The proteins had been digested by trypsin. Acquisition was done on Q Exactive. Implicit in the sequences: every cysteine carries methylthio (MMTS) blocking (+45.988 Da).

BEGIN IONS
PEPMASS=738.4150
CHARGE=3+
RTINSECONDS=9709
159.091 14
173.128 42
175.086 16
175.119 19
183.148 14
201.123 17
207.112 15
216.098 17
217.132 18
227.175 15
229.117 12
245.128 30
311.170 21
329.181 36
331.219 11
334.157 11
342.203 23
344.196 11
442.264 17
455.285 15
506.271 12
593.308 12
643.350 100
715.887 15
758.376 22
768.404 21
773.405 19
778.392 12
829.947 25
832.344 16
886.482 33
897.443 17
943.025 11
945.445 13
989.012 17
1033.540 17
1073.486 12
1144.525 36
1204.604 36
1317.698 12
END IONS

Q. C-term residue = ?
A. R, that is, arginine.

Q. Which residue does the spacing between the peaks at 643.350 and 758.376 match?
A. That is a gap of 115.026, so it matches aspartate (D) (residue mass 115.027).

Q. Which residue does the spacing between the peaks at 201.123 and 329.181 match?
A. Between the peaks lies a gap of 128.058, matching glutamine (Q), for which the residue mass is 128.059.

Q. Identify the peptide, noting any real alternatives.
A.
1) ISQLLIDLLGNFKDPNSGIR	confident

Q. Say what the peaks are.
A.
173.128  a2
175.119  y1
201.123  b2
216.098  SQ internal
227.175  LL internal
229.117  ID internal
311.170  b3-H2O
329.181  b3
342.203  LID internal
442.264  b4
455.285  LLID internal
643.350  y6
715.887  y13++
758.376  y7
773.405  y14++
829.947  y15++
886.482  y8
943.025  y17++
1033.540  y9
1204.604  y11
1317.698  y12

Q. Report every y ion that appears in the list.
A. y1, y6, y7, y8, y9, y11, y12, y13, y14, y15 and y17.

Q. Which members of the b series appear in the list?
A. b2, b3 and b4.

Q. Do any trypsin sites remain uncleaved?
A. Uncut after K13; total 1.